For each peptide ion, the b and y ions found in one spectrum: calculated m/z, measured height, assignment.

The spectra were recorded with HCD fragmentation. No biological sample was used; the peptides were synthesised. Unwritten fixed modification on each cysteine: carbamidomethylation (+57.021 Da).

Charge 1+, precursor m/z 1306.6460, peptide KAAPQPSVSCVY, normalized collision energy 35
200.139	3	b2
271.176	40	b3
281.150	4	y2
368.229	11	b4
441.180	6	y3
496.288	98	b5
528.212	7	y4
593.341	7	b6
680.373	16	b7
779.441	32	b8
811.365	100	y7
866.473	9	b9
939.424	4	y8
1026.504	8	b10
1036.477	17	y9
1107.514	4	y10
1125.572	8	b11

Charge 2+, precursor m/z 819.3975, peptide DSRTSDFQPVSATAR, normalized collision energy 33
175.119	13	y1
203.066	2	b2
246.156	2	y2
347.204	2	y3
359.167	5	b3
418.241	2	y4
460.215	2	b4
469.204	2	b8(2+)
505.273	4	y5
517.731	2	b9(2+)
547.247	9	b5
662.274	28	b6
701.394	21	y7
718.368	2	y13(2+)
761.884	100	y14(2+)
809.342	4	b7
829.453	5	y8
937.401	13	b8
976.521	31	y9
1091.548	3	y10
1133.522	3	b10
1178.580	5	y11
1279.628	7	y12
1291.591	1	b12
1463.676	2	b14

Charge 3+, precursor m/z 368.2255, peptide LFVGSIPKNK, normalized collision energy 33
147.113	11	y1
243.655	5	y4(2+)
261.156	42	y2
300.197	1	y5(2+)
372.224	9	y7(2+)
389.251	9	y3
421.758	3	y8(2+)
486.303	100	y4
599.388	4	y5
686.420	4	y6
743.441	31	y7
842.513	2	b8

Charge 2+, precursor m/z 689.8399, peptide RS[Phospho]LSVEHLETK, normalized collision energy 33
147.113	55	y1
248.160	82	y2
324.107	16	b2
377.203	43	y3
445.200	100	b7(2+)
490.287	35	y4
501.742	31	b8(2+)
566.263	35	b9(2+)
627.346	33	y5
752.334	58	b6
889.393	26	b7
942.489	12	y8

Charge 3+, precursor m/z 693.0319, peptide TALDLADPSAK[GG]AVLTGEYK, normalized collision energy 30
147.113	6	y1
173.092	37	b2
286.176	6	b3
310.176	13	y2
401.203	16	b4
439.219	2	y3
496.240	9	y4
514.287	5	b5
561.811	5	y9(2+)
585.324	3	b6
597.288	19	y5
640.846	2	y11(2+)
689.372	100	y12(2+)
700.351	4	b7
710.372	26	y6
746.886	20	y13(2+)
782.404	10	y14(2+)
809.440	21	y7
838.946	13	y15(2+)
880.477	28	y8
896.460	16	y16(2+)
953.002	14	y17(2+)
988.520	3	y18(2+)
1122.615	9	y9
1193.652	6	y10
1280.684	4	y11
1377.737	15	y12
1492.764	3	y13

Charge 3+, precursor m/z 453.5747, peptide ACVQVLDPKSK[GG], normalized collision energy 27
232.075	55	b2
261.156	4	y1
287.171	40	y4(2+)
331.143	15	b3
344.685	3	y5(2+)
348.188	11	y2
401.227	2	y6(2+)
459.202	24	b4
476.283	6	y3
514.790	2	y8(2+)
558.270	39	b5
564.325	3	y9(2+)
573.336	100	y4
671.354	5	b6
688.362	18	y5
801.446	15	y6
900.515	16	y7
1028.573	1	y8

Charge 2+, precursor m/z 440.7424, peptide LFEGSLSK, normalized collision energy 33
147.113	16	y1
234.145	45	y2
261.160	20	b2
347.229	15	y3
384.200	2	y7(2+)
434.261	10	y4
491.282	50	y5
534.256	2	b5
620.325	100	y6
767.393	62	y7

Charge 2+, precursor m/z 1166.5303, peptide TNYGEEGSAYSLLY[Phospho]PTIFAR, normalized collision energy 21
175.119	3	y1
246.156	3	y2
393.224	19	y3
565.225	3	b5
694.268	4	b6
704.409	100	y6
838.321	4	b8
909.358	5	b9
947.439	46	y7
977.453	4	y17(2+)
1058.985	15	y18(2+)
1060.523	24	y8
1072.422	15	b10
1173.607	11	y9
1260.639	23	y10
1272.538	4	b12
1385.622	16	b13
1423.702	17	y11
1494.739	8	y12
1628.652	24	b14

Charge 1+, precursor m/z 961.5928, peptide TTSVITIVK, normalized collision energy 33
147.113	31	y1
203.103	28	b2
246.181	48	y2
290.135	27	b3
359.265	33	y3
389.203	76	b4
460.313	100	y4
502.287	43	b5
573.397	48	y5
603.335	34	b6

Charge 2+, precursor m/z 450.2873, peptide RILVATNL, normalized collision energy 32
132.102	26	y1
246.145	14	y2
270.192	6	b2
277.195	2	b5(2+)
327.719	3	b6(2+)
347.193	2	y3
383.277	38	b3
482.345	91	b4
553.382	100	b5
654.430	36	b6
768.473	47	b7

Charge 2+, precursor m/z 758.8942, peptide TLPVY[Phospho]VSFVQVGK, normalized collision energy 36
147.113	20	y1
204.134	79	y2
215.139	15	b2
303.203	53	y3
312.192	4	b3
431.261	31	y4
530.330	22	y5
603.302	10	y10(2+)
651.828	100	y11(2+)
677.398	17	y6
764.430	41	y7
863.499	27	y8
1106.528	53	y9
1205.597	15	y10
1302.649	13	y11

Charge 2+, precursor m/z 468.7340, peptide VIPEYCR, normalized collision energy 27
175.119	1	y1
213.160	9	b2
362.658	100	y5(2+)
498.213	13	y3
627.255	11	y4
724.308	63	y5

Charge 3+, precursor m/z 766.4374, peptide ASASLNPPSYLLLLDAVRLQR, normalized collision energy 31
159.076	5	b2
175.119	6	y1
317.146	4	b4
371.738	1	y6(2+)
430.230	2	b5
542.335	1	y9(2+)
544.273	2	b6
598.877	1	y10(2+)
655.419	2	y11(2+)
742.468	7	y6
780.467	3	y13(2+)
828.993	16	y14(2+)
857.495	2	y7
877.520	100	y15(2+)
934.541	38	y16(2+)
991.083	6	y17(2+)
1034.599	6	y18(2+)
1070.118	2	y19(2+)

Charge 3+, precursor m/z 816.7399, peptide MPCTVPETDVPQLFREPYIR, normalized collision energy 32
175.119	8	y1
229.101	5	b2
389.131	9	b3
490.179	6	b4
548.319	11	y4
589.247	5	b5
659.867	6	y10(2+)
709.401	35	y11(2+)
766.915	2	y12(2+)
881.960	2	y14(2+)
930.486	100	y15(2+)
980.020	11	y16(2+)
980.531	18	y7
1030.544	14	y17(2+)
1110.560	9	y18(2+)
1159.086	2	y19(2+)